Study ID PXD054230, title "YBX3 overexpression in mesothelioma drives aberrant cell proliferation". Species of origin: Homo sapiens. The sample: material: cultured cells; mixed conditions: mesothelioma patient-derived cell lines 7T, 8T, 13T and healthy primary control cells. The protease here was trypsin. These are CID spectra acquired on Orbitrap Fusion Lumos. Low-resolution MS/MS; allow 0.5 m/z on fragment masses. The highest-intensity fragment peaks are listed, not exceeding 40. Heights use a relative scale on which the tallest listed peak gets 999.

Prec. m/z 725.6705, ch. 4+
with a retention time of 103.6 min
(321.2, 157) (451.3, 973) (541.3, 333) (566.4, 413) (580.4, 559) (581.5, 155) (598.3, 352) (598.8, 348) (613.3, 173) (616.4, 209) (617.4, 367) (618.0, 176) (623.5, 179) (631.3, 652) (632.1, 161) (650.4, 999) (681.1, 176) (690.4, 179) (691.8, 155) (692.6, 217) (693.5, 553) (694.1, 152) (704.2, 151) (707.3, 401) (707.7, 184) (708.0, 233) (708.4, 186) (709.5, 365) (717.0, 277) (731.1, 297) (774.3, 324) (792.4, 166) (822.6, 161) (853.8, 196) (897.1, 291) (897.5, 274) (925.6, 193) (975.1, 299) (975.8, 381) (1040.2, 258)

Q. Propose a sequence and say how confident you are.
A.
1. [TMTpro]-LLLSEEEIEK[TMTpro]GVEIEEK[TMTpro] (high, 99%)

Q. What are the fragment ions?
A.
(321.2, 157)[none] (451.3, 973)[y1] (541.3, 333)[none] (566.4, 413)[none] (580.4, 559)[y2] (581.5, 155)[y2 iso1] (598.3, 352)[none] (598.8, 348)[none] (613.3, 173)[none] (616.4, 209)[b8++ or a3] (617.4, 367)[none] (618.0, 176)[none] (623.5, 179)[none] (631.3, 652)[none] (632.1, 161)[none] (650.4, 999)[none] (681.1, 176)[b9++ or y12+++] (690.4, 179)[none] (691.8, 155)[none] (692.6, 217)[none] (693.5, 553)[none] (694.1, 152)[none] (704.2, 151)[none] (707.3, 401)[none] (707.7, 184)[none] (708.0, 233)[none] (708.4, 186)[none] (709.5, 365)[y3] (717.0, 277)[none] (731.1, 297)[none] (774.3, 324)[none] (792.4, 166)[none] (822.6, 161)[y4] (853.8, 196)[none] (897.1, 291)[b10++] (897.5, 274)[none] (925.6, 193)[b11++] (975.1, 299)[b12++] (975.8, 381)[none] (1040.2, 258)[none]

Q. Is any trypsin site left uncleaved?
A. Uncut after K10; total 1.

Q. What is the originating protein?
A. Phosphopantothenate--cysteine ligase (PPCS, Q9HAB8), residues 278 to 294.

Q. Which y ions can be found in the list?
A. y1, y2, y3 and y4.